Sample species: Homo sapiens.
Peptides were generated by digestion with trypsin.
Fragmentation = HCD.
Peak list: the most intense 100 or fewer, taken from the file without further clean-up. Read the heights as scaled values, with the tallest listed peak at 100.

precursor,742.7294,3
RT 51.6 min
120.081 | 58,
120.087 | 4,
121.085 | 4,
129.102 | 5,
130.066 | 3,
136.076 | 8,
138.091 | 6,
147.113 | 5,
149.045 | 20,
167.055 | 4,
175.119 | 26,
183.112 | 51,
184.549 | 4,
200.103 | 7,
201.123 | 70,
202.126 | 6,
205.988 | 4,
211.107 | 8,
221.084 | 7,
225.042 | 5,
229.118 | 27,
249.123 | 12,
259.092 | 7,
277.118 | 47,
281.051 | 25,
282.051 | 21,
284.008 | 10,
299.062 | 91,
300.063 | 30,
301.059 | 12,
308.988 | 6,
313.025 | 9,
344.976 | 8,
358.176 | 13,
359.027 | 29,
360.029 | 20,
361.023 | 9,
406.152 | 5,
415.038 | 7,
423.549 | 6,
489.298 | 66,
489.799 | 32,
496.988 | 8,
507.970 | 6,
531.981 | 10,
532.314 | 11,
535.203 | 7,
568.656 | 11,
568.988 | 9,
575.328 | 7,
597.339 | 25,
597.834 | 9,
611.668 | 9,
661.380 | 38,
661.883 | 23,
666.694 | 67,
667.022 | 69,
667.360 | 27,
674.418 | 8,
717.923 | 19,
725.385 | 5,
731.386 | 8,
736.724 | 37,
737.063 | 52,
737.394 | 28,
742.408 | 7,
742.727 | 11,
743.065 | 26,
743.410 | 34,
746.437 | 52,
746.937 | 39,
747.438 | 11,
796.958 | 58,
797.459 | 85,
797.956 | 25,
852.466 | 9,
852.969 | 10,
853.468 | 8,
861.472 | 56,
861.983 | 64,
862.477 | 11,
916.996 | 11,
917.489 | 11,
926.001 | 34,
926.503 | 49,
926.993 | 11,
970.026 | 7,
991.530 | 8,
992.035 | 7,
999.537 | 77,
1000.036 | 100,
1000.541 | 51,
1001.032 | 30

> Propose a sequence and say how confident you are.
EVFEETGIKSEFRSVLSIR
Match probability: 99%
Not ruled out: none

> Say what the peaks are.
F immonium = 120.081, F immonium isotope = 121.085, y1+ = 175.119, a2+ = 201.123, a2+ isotope = 202.126, b2-H2O+ = 211.107, b2+ = 229.118, int(FE-CO) = 249.123, int(EE) = 259.092, int(FE) = 277.118, b3-H2O+ = 358.176, y8++ = 489.298, y8++ isotope = 489.799, y10++ = 597.339, y11++ = 661.380, y11++ isotope = 661.883, y17+++ = 666.694, y6+ = 674.418, y12++ = 717.923, parent-H2O+++ = 736.724, parent-H2O+++ isotope = 737.063, parent-H2O+++ 2nd isotope = 737.394, parent+++ = 742.727, parent+++ isotope = 743.065, y13++ = 746.437, y13++ isotope = 746.937, y13++ 2nd isotope = 747.438, y14++ = 796.958, y14++ isotope = 797.459, y14++ 2nd isotope = 797.956, y15-H2O++ = 852.466, y15-NH3++ = 852.969, y15-NH3++ isotope = 853.468, y15++ = 861.472, y16-H2O++ = 916.996, y16++ = 926.001, y16++ isotope = 926.503, y17++ = 999.537, y17++ isotope = 1000.036, y17++ 2nd isotope = 1000.541